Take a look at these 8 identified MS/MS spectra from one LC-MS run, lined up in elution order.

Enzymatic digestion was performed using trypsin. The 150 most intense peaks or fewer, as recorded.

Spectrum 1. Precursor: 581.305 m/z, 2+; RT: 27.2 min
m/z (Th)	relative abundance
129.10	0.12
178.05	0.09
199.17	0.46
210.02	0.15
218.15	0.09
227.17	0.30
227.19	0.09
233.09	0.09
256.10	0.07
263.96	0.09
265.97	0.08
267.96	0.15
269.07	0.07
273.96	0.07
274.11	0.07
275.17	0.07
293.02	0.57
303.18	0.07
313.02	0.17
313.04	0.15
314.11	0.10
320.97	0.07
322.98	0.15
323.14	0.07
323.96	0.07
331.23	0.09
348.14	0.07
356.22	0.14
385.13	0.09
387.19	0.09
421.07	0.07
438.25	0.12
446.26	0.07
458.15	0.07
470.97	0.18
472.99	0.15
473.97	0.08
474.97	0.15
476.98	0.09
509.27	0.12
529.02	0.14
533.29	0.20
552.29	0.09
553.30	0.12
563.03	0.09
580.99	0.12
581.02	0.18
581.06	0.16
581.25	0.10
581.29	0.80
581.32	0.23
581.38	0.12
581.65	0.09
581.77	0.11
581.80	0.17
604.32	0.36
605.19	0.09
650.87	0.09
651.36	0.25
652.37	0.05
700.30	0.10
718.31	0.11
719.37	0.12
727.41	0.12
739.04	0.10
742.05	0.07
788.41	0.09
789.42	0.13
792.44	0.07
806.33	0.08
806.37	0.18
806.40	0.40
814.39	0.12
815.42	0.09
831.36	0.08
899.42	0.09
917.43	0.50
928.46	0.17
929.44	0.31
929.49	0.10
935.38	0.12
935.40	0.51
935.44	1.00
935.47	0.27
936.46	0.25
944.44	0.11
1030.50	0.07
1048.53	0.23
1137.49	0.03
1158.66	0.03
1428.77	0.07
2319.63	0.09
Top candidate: LIESDASDIAK (near certain, 99%)
Observed mass: 1160.595 Da
Annotation: y1-H2O (129.10); y2 (218.15); b2 (227.17); y3 (331.23); b3 (356.22); y4 (446.26); y5 (533.29); y6 (604.32); y7 (719.37); y8 (806.40); b8 (831.36); y9-H2O (917.43); y9 (935.44); b9 (944.44); y10-H2O (1030.50); y10 (1048.53)

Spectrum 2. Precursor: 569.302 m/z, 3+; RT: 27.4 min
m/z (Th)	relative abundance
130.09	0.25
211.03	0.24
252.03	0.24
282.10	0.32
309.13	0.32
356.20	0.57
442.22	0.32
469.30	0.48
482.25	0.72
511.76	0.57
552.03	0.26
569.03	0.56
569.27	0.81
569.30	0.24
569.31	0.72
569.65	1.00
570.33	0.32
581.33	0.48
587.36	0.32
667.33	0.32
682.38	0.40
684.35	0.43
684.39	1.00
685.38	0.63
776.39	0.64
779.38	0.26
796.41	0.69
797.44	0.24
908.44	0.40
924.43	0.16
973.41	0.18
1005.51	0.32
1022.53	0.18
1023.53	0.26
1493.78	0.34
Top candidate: RQAITNPENTVYATK (very likely, 90%)
Observed mass: 1704.884 Da
Annotation: b3 (356.20); b4 (469.30); y9++ (511.76); precursor+++ (569.30); y5 (581.33); y12-NH3++ (667.33); y6 (682.38); b6 (684.39); y7-NH3 (779.38); y7 (796.41); y8-NH3 (908.44); y9-NH3 (1005.51); y9 (1022.53)

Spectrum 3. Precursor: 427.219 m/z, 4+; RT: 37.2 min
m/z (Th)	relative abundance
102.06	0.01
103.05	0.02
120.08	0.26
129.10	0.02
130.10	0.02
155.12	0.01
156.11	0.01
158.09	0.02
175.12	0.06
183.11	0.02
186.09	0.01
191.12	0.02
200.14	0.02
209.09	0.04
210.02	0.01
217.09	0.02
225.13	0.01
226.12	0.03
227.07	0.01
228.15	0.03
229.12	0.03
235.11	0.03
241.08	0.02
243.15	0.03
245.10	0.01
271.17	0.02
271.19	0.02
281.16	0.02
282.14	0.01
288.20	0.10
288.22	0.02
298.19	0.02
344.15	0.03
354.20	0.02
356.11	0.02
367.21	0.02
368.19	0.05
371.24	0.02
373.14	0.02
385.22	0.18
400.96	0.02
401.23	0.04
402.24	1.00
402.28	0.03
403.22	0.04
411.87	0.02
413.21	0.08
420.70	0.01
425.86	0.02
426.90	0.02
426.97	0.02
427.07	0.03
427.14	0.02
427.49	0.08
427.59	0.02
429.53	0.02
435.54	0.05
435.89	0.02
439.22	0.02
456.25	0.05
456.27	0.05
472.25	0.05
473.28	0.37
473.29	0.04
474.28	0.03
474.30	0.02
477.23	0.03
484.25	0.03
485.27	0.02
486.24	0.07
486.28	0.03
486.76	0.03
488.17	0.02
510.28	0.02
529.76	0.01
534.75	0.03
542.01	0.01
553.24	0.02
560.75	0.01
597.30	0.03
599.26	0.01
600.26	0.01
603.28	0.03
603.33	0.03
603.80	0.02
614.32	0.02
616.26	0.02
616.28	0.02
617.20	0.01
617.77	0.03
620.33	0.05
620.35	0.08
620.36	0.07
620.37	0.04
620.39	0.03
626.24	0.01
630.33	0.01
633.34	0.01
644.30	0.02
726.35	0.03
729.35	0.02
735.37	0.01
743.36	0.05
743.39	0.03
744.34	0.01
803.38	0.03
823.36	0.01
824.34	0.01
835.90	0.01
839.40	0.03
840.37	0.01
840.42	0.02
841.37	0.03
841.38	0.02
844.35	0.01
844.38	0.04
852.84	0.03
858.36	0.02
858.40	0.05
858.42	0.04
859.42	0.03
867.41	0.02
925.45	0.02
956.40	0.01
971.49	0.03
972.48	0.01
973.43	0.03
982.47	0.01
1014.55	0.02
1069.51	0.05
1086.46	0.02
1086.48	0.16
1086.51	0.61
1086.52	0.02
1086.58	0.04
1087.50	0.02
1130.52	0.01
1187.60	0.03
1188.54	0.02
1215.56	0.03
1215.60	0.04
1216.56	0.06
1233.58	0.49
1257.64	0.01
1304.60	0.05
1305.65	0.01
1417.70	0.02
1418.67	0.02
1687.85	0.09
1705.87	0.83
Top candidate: AGGSAARSARTC[+57.0215]SANLR (very likely, 90%)
Observed mass: 1704.847 Da
Annotation: a3 (158.09); y1 (175.12); b3 (186.09); y2-NH3 (271.17); y2 (288.20); b5 (344.15); y3-NH3 (385.22); y3 (402.24); b13+++ (411.87); b14+++ (435.54); y4-NH3 (456.25); y4 (473.28); b14-NH3++ (644.30); b9 (729.35); y7-H2O (803.38); b13-H2O (1215.56); b13-NH3 (1216.56); b13 (1233.58); b14 (1304.60); b15 (1418.67)

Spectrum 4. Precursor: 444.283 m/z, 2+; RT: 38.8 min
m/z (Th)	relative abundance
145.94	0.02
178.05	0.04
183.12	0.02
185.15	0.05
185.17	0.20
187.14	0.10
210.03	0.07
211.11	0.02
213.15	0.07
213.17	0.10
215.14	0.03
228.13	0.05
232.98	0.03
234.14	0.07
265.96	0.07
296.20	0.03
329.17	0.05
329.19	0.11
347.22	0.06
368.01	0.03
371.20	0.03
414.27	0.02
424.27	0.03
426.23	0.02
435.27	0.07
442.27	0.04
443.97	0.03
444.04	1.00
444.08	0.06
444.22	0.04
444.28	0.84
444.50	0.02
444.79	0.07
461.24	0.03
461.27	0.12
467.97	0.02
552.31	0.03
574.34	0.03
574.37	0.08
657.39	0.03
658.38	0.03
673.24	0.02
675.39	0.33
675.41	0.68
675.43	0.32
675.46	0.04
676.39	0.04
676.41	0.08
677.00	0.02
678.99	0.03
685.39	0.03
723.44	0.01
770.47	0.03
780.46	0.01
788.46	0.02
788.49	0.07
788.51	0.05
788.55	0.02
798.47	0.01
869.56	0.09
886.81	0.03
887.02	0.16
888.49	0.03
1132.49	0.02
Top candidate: VITINLSK (near certain, 99%)
Observed mass: 886.551 Da
Annotation: a2 (185.17); y2 (234.14); b3-H2O (296.20); y3 (347.22); precursor-H2O++ (435.27); int(ITIN) (442.27); precursor++ (444.28); precursor++ iso1 (444.79); y4 (461.27); y5 (574.37); y6-H2O (657.39); y6-NH3 (658.38); y6 (675.41); b7-H2O (723.44); y7-H2O (770.47); y7 (788.49)

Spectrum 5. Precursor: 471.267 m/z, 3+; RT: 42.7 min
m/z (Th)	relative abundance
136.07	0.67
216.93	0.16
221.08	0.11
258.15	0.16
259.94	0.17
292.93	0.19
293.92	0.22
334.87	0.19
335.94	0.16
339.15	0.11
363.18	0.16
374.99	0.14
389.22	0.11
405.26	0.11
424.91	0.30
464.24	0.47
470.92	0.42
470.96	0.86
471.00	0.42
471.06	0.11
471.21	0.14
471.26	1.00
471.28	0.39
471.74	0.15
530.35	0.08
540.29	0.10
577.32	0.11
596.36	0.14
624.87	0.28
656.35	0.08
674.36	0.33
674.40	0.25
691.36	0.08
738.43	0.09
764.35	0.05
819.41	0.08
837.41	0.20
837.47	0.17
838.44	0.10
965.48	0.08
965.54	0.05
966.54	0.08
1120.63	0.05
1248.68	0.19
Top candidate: YGIIKYPLTSEK (near certain, 99%)
Observed mass: 1410.779 Da
Annotation: Imm-Y (136.07); y2-H2O (258.15); int(KYP) (389.22); int(IKY) (405.26); y4 (464.24); y5 (577.32); y10++ (596.36); y11++ (624.87); y8 (965.54)

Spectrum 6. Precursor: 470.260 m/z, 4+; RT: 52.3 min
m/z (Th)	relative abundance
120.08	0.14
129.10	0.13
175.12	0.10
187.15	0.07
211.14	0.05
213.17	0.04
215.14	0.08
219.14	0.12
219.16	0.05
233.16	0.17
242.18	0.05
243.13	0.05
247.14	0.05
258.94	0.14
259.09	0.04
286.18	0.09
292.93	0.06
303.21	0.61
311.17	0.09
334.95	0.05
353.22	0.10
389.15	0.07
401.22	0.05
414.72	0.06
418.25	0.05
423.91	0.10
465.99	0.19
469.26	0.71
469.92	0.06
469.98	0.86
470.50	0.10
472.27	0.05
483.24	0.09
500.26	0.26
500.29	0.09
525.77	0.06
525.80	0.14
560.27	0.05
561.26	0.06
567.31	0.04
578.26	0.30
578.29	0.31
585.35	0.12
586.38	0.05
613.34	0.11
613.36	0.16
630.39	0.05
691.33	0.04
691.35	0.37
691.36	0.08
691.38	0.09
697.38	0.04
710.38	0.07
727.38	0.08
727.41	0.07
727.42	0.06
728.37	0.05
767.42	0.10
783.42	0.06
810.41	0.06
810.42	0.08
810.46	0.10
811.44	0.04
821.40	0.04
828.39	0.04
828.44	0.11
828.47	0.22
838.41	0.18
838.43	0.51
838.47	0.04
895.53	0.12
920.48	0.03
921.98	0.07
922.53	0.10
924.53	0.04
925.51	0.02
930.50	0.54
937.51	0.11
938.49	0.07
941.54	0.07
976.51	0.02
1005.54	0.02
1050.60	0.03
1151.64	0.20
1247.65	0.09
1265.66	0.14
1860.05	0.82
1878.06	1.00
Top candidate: KIEEINTLVFIC[+57.0215]DKR (near certain, 99%)
Observed mass: 1877.011 Da
Annotation: Imm-F (120.08); y1 (175.12); b2 (242.18); y2-NH3 (286.18); y2 (303.21); b3-H2O (353.22); int(IC[+57.0215]D) (389.15); y3-NH3 (401.22); precursor-NH3++++ (465.99); b4-NH3 (483.24); b4 (500.26); y8++ (525.80); y4-H2O (560.27); y4-NH3 (561.26); y9-H2O++ (567.31); b5 (613.36); y5 (691.36); b6-NH3 (710.38); b6 (727.41); y13-NH3++ (810.41); b7-H2O (810.42); y6-NH3 (821.40); b7 (828.44); y6 (838.43); y7-NH3 (920.48); y7 (937.51); b8 (941.54); y8 (1050.60); y9 (1151.64); y10-H2O (1247.65); y10 (1265.66)

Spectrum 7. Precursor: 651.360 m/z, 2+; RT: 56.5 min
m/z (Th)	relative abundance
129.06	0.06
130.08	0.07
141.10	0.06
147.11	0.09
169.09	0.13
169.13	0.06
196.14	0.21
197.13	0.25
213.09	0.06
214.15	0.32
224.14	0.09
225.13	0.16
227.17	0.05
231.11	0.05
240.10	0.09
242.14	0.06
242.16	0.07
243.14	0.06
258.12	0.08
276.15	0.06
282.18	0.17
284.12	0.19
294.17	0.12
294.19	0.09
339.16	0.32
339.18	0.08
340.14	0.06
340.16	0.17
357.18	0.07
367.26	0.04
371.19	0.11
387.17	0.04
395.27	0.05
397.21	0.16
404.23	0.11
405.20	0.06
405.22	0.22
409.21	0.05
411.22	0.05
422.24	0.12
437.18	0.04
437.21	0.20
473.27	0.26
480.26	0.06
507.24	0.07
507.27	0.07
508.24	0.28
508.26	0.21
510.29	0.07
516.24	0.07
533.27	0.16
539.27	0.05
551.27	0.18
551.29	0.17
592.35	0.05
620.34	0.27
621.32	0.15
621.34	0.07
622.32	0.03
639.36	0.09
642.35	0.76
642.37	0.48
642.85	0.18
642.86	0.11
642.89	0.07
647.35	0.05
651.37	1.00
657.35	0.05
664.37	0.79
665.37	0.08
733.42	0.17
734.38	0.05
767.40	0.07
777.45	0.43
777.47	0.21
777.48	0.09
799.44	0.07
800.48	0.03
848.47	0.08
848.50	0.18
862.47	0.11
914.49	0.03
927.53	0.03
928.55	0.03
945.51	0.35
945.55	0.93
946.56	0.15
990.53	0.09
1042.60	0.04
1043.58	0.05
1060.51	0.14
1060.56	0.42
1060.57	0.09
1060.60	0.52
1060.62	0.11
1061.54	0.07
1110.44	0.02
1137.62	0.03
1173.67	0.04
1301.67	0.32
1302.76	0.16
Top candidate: QIDPALLEQFK (near certain, 99%)
Observed mass: 1300.705 Da
Annotation: y1-NH3 (130.08); a2 (214.15); b2-H2O (224.14); b2-NH3 (225.13); int(PAL) (282.18); b3-H2O (339.16); b3-NH3 (340.16); b3 (357.18); int(LEQ) (371.19); int(PALL) (395.27); y3-H2O (404.23); y3-NH3 (405.22); y3 (422.24); b4-NH3 (437.21); y8++ (473.27); b5-H2O (507.27); b5-NH3 (508.24); y4-H2O (533.27); y4 (551.29); b6-H2O (620.34); b6-NH3 (621.32); b6-H2O iso1 (621.34); b6-NH3 iso1 (622.32); precursor-H2O++ (642.35); precursor-H2O++ iso1 (642.85); precursor-NH3++ (642.86); y5-NH3 (647.35); precursor++ (651.37); y5 (664.37); y5 iso1 (665.37); b7-H2O (733.42); y6 (777.45); y7 (848.50); b8-H2O (862.47); y8-H2O (927.53); y8 (945.55); y8 iso1 (946.56); b9-H2O (990.53); y9 (1060.57); b10-H2O (1137.62); y10 (1173.67)

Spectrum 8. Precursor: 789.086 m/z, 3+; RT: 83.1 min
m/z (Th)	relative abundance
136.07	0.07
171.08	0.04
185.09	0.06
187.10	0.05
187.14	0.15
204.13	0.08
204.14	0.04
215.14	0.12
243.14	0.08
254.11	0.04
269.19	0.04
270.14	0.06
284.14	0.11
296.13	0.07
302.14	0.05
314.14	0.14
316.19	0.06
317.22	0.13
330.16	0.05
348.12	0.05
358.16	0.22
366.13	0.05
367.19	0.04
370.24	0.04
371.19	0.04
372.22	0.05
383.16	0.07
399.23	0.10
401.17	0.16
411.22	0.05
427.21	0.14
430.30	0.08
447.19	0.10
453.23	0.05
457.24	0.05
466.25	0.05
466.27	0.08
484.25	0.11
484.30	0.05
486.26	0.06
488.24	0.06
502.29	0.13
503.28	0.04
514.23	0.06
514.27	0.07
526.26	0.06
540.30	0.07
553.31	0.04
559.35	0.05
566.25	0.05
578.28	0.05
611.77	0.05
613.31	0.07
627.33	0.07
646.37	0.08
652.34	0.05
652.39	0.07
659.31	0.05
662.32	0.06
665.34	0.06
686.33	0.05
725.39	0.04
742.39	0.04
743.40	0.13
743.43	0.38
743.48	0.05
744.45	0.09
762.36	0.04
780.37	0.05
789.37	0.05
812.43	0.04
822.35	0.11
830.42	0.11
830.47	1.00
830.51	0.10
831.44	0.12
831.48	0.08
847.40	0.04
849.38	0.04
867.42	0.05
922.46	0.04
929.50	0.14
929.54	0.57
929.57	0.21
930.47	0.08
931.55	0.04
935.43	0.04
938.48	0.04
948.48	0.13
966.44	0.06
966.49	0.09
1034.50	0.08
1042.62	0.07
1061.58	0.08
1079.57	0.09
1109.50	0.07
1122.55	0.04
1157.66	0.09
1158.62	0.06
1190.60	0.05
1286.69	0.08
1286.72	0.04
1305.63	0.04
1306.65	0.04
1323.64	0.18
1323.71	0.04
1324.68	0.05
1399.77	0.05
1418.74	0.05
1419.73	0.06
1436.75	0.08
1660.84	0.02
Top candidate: TLTSVYDSVLEDIVSPSEIIGK (near certain, 99%)
Observed mass: 2364.236 Da
Annotation: Imm-Y (136.07); int(SP) (185.09); y2-NH3 (187.10); a2 (187.14); y2 (204.13); b2 (215.14); int(PSE) (314.14); b3 (316.19); y3 (317.22); int(YDS-H2O) (348.12); int(LED) (358.16); int(YDS) (366.13); int(VSPS) (371.19); y7++ (372.22); y4 (430.30); b5 (502.29); y5 (559.35); y6 (646.37); b6 (665.34); y7 (743.43); b7-H2O (762.36); b7 (780.37); y8 (830.47); b8-H2O (849.38); b8 (867.42); y9 (929.54); a9 (938.48); b9-H2O (948.48); b9 (966.49); y10 (1042.62); b10-H2O (1061.58); b10 (1079.57); y11 (1157.66); b11-H2O (1190.60); y12 (1286.69); b12-H2O (1305.63); b12 (1323.64); y13 (1399.77); b13 (1436.75)